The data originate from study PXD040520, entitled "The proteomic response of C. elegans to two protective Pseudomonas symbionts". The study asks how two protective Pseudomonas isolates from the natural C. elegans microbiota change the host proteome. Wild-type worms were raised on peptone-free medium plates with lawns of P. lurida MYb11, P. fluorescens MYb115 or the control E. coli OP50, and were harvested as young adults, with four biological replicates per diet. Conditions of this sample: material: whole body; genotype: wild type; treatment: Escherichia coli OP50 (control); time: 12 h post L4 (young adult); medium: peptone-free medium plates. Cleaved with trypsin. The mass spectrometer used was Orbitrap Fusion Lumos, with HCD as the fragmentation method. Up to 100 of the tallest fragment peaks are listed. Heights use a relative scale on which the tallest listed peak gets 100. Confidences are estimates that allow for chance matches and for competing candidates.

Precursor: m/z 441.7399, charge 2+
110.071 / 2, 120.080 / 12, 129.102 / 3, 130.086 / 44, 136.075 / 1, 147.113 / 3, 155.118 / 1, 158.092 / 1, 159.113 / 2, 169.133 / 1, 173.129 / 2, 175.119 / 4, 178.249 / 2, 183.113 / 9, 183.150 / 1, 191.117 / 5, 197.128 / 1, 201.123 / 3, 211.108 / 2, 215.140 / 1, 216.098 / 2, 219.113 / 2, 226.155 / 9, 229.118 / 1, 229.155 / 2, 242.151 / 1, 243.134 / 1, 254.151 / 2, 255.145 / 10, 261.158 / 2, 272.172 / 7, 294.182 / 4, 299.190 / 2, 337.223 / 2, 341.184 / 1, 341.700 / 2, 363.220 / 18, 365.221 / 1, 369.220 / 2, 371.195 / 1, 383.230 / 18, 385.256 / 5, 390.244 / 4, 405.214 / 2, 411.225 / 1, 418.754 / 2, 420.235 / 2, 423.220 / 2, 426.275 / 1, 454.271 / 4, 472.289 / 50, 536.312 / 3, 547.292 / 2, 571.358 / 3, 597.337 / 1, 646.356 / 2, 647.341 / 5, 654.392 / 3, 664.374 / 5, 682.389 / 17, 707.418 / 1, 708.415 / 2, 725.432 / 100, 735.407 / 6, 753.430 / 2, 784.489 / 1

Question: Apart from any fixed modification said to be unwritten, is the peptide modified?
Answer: No, there is none to report.

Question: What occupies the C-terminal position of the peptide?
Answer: K = lysine.

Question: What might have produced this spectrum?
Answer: FAQLEFK (near certain)

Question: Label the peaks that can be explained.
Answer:
y1-NH3	130.086
F immonium	120.080
y6	735.407
a2	191.117
y5	664.374
y5-NH3	647.341
y2	294.182
y1-H2O	129.102
y4	536.312
y1	147.113
y5-H2O	646.356
b2	219.113
y3-H2O	405.214
y3	423.220
int. QLE	371.195